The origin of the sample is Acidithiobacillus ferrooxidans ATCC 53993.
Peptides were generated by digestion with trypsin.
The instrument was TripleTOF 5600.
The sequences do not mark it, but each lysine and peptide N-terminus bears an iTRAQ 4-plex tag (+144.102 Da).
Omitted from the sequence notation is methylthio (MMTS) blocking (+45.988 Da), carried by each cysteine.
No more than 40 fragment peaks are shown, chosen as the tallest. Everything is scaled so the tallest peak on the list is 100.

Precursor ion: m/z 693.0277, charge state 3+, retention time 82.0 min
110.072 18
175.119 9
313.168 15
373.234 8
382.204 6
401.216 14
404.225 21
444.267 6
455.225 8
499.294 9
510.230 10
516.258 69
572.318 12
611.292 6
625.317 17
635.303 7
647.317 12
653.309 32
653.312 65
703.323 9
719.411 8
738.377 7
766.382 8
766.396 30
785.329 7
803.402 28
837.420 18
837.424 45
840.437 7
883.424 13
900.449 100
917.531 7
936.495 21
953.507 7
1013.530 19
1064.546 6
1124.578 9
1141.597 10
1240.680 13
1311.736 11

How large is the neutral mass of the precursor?
Neutral mass: 2076.061 Da; formula: (m/z − 1.00728) × 3.

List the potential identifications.
QGADHIAVQLPGVQDTQR (prob. 99%)

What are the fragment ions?
175.119 (y1) | 404.225 (y3) | 647.317 (y5) | 803.402 (y7) | 900.449 (y8) | 1013.530 (y9) | 1141.597 (y10) | 1240.680 (y11) | 516.258 (b4) | 653.312 (b5) | 766.396 (b6) | 837.424 (b7) | 936.495 (b8) | 1064.546 (b9) | 883.424 (y8-NH3) | 1124.578 (y10-NH3) | 313.168 (b2-NH3) | 635.303 (b5-H2O) | 373.234 (a3) | 625.317 (a5) | 110.072 (immonium H)

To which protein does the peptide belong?
Protein translocase subunit SecD (secD, A0A2W1KC66), residues 248 to 265.

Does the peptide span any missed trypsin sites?
Missed cleavages: none.

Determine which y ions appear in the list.
y1, y3, y5, y7, y8, y9, y10 and y11.